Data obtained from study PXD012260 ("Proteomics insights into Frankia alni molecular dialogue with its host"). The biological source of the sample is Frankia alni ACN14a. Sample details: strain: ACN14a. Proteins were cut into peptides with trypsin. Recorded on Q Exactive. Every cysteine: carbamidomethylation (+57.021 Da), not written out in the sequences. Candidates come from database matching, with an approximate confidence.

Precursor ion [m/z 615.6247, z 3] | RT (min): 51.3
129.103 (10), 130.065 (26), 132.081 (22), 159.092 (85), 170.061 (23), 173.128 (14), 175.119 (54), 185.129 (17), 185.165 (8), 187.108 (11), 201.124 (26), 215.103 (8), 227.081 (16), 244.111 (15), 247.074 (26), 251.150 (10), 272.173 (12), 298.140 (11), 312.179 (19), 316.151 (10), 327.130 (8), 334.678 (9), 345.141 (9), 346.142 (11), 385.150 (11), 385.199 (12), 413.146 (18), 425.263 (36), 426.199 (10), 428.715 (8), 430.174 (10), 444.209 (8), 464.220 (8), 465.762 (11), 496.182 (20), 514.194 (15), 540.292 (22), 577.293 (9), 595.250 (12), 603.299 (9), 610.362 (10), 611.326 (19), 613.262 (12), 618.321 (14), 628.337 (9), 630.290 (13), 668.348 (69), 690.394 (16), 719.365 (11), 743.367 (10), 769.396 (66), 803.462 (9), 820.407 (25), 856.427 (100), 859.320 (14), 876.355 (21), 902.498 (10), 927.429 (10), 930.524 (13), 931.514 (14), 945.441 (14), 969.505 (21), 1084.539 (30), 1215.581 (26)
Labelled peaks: [(175.119, "y1 +R"), (312.179, "y2 +H"), (425.263, "y3 +I"), (540.292, "y4 +D"), (611.326, "y5 +A"), (668.348, "y6 +G"), (334.678, "y6 2+"), (769.396, "y7 +T"), (385.199, "y7 2+"), (856.427, "y8 +S"), (428.715, "y8 2+"), (969.505, "y9 +L"), (1084.539, "y10 +D"), (1215.581, "y11 +M"), (244.111, "b2 +WG"), (430.174, "b4 +AD"), (630.290, "b6 +TV"), (876.355, "b8 +MD"), (173.128, "internal TV-CO"), (201.124, "internal TV"), (247.074, "internal MD"), (251.150, "internal IH"), (298.140, "internal DTV-H2O"), (316.151, "internal DTV"), (345.141, "internal GADT"), (346.142, "internal VMD"), (159.092, "Imm-W")]
Best candidate: WGADTVMDLSTGADIHR, very high
Mods: none
Formula: C78H121N23O27S
Precursor error: -0.0 ppm
Intensity explained: 61%
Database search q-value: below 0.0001